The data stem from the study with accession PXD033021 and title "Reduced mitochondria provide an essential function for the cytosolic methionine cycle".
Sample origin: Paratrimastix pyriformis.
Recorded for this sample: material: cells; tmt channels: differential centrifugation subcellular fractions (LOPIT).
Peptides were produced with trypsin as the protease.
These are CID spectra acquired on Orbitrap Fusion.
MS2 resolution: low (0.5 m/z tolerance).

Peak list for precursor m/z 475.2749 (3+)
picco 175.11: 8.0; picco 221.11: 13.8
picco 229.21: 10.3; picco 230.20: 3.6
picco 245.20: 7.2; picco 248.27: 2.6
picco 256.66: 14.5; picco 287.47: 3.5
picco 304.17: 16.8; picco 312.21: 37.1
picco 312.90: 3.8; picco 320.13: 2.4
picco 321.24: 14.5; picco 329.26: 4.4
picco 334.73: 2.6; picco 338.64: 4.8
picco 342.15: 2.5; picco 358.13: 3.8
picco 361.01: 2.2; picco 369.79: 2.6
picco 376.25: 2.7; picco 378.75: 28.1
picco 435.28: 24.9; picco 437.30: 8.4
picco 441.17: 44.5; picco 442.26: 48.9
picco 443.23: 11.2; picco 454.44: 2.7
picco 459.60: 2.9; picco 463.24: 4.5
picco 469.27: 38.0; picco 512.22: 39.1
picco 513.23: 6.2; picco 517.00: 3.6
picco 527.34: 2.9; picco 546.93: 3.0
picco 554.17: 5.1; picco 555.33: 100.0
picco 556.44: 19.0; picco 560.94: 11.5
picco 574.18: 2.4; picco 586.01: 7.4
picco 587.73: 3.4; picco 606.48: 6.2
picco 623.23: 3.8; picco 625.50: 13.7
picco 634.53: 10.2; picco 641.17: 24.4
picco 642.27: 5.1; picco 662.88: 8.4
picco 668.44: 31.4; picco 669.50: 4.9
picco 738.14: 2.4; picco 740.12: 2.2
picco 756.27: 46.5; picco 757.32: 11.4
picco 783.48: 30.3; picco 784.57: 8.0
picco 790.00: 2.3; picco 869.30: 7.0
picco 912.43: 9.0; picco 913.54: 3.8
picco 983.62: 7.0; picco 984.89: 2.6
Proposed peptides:
1. [TMT6plex]-VLILDEAHER (0.99)
Modified residues: a TMT 6/10/11-plex tag on the N-terminus | Error: -0.3 ppm | Share of listed intensity explained: 84% | Bond coverage: 9 of 9 | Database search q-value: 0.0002 | Residues whose order the peaks leave open: none
Fragment annotation: 175.11 (y1), 221.11 (y3(2+)), 256.66 (y4(2+)), 304.17 (y2), 312.21 (y5-H2O(2+)), 321.24 (y5(2+)), 329.26 (b1), 378.75 (y6(2+)), 435.28 (y7(2+)), 441.17 (y3), 442.26 (b2), 443.23 (b2+i), 469.27 (p-H2O(3+)), 512.22 (y4), 513.23 (y4+i), 527.34 (a3), 555.33 (b3), 556.44 (b3+i), 560.94 (b8(2+)), 623.23 (y5-H2O), 625.50 (b9(2+)), 641.17 (y5), 642.27 (y5+i), 668.44 (b4), 669.50 (b4+i), 756.27 (y6), 757.32 (y6+i), 783.48 (b5), 784.57 (b5+i), 869.30 (y7), 912.43 (b6), 913.54 (b6+i), 983.62 (b7)